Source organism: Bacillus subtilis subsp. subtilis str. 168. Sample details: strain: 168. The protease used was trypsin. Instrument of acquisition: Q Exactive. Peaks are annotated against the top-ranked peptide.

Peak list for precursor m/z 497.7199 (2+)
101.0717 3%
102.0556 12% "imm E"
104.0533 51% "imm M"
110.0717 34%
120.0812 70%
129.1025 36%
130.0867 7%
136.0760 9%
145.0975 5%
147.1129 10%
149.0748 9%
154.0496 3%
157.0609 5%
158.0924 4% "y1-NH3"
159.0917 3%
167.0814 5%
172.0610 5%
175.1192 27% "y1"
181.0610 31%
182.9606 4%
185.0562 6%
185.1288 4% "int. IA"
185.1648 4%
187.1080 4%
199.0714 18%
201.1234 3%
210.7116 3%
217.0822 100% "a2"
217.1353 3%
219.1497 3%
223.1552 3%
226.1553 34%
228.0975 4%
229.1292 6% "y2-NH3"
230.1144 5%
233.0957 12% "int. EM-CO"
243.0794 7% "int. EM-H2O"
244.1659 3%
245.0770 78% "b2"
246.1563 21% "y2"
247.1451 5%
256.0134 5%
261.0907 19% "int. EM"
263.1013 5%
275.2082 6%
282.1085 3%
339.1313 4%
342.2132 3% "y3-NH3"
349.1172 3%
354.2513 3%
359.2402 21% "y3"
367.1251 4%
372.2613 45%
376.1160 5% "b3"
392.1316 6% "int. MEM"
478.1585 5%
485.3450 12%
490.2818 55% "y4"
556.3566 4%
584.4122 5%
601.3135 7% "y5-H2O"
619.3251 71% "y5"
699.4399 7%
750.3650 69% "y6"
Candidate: DEMEMIAR
Probability correct: 0.99
Mods: none; Calculated monoisotopic mass: 993.4260 Da; Precursor error: -0.7 ppm; Intensity explained: 56%; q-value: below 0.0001; Source protein: Glutamine--fructose-6-phosphate aminotransferase [isomerizing] (glmS, P0CI73); Location: 447-454; Residues whose order the peaks leave open: D1-E2